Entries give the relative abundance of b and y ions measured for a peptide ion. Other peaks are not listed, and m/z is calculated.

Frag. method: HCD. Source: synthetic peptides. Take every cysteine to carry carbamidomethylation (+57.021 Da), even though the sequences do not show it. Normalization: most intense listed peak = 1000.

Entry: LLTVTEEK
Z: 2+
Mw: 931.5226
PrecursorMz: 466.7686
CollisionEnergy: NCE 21
mz: [147.113, 227.175, 276.155, 328.223, 353.685, 405.198, 410.227, 506.246, 605.314, 706.362, 819.446]
i: [20, 415, 30, 52, 36, 9, 23, 79, 94, 1000, 103]
ion: ["y1", "b2", "y2", "b3", "y6^2", "y3", "y7^2", "y4", "y5", "y6", "y7"]

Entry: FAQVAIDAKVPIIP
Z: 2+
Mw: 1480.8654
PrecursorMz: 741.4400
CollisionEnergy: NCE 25
mz: [116.071, 219.113, 229.155, 347.171, 439.292, 446.240, 472.764, 517.277, 518.824, 522.298, 538.360, 570.824, 627.366, 630.361, 632.387, 666.455, 683.908, 745.388, 816.425, 852.519, 944.520, 965.603, 1036.640, 1043.588, 1135.708, 1140.641, 1253.725, 1366.809]
i: [1000, 89, 491, 571, 247, 281, 10, 328, 12, 83, 23, 492, 424, 272, 17, 52, 277, 71, 117, 147, 88, 152, 193, 615, 83, 27, 726, 517]
ion: ["y1", "b2", "y2", "b3", "y4", "b4", "b9^2", "b5", "y10^2", "b10^2", "y5", "b11^2", "b12^2", "b6", "y12^2", "y6", "b13^2", "b7", "b8", "y8", "b9", "y9", "y10", "b10", "y11", "b11", "b12", "b13"]

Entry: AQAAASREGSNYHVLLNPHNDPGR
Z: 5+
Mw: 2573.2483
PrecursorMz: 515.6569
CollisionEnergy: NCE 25
mz: [136.074, 175.119, 200.103, 271.140, 329.193, 342.177, 348.165, 396.691, 444.220, 448.541, 453.712, 456.909, 500.246, 510.254, 511.264, 519.259, 558.263, 566.797, 597.296, 603.779, 616.331, 627.318, 640.310, 684.860, 695.322, 721.354, 745.033, 768.712, 792.391]
i: [83, 28, 1000, 168, 859, 13, 31, 205, 60, 16, 46, 149, 17, 118, 104, 16, 313, 214, 224, 19, 241, 127, 44, 106, 31, 41, 32, 21, 157]
ion: ["immonium Y", "y1", "b2", "b3", "y3", "b4", "y6^2", "y7^2", "y4", "b13^3", "y8^2", "y12^3", "b6", "y9^2", "y13^3", "b15^3", "y5", "y10^2", "y16^3", "b12^2", "y11^2", "b18^3", "y17^3", "y12^2", "y6", "y19^3", "y20^3", "y21^3", "y22^3"]

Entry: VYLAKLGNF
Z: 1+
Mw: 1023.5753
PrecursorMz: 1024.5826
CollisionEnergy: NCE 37
mz: [263.139, 337.151, 376.223, 447.260, 578.330, 649.367, 688.439, 745.461]
i: [1000, 19, 400, 75, 94, 29, 66, 31]
ion: ["b2", "y3", "b3", "b4", "y5", "y6", "b6", "b7"]